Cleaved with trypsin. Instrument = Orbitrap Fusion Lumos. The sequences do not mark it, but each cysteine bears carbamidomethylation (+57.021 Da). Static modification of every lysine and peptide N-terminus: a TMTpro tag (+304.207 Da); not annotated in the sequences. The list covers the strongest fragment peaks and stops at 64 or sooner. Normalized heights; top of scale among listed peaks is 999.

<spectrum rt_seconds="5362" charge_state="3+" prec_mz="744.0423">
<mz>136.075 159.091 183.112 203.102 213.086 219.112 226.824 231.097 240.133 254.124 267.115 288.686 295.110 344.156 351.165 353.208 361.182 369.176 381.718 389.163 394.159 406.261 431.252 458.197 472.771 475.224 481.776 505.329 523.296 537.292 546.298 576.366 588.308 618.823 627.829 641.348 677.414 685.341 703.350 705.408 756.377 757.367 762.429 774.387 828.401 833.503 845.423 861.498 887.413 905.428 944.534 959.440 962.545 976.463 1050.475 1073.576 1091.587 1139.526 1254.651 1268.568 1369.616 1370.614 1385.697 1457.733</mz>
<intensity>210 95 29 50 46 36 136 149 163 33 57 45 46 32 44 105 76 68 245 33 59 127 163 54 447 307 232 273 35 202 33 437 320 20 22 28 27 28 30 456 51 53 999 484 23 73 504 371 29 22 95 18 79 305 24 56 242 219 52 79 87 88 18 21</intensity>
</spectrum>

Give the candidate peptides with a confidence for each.
TVAEGVTEYMAWLNRDA (confidence 0.99)

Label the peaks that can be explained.
136.075: Imm-Y, 159.091: Imm-W, 203.102: internal TE-CO, 213.086: internal TE-H2O, 231.097: internal TE, 267.115: internal YM-CO, 295.110: internal YM, 344.156: y3-NH3, 361.182: y3, 389.163: internal MAW, 394.159: internal TEY, 406.261: b1, 458.197: y4-NH3, 475.224: y4, 505.329: b2, 576.366: b3, 588.308: y5, 677.414: a4, 705.408: b4, 756.377: y6-H2O, 757.367: y6-NH3, 762.429: b5, 774.387: y6, 828.401: y7-NH3, 833.503: a6, 845.423: y7, 861.498: b6, 944.534: b7-H2O, 959.440: y8-NH3, 962.545: b7, 976.463: y8, 1073.576: b8-H2O, 1091.587: b8, 1139.526: y9, 1254.651: b9, 1268.568: y10, 1369.616: y11, 1370.614: y11 iso1, 1385.697: b10

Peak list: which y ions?
y3, y4, y5, y6, y7, y8, y9, y10 and y11.

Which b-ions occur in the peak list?
b1, b2, b3, b4, b5, b6, b7, b8, b9 and b10.

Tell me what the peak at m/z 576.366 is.
The ion observed at m/z 576.366 is b3. It represents the first 3 residues (TVA), charge 1+.

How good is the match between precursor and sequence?
Referenced to the computed m/z of 744.0426, the error is -0.4 ppm.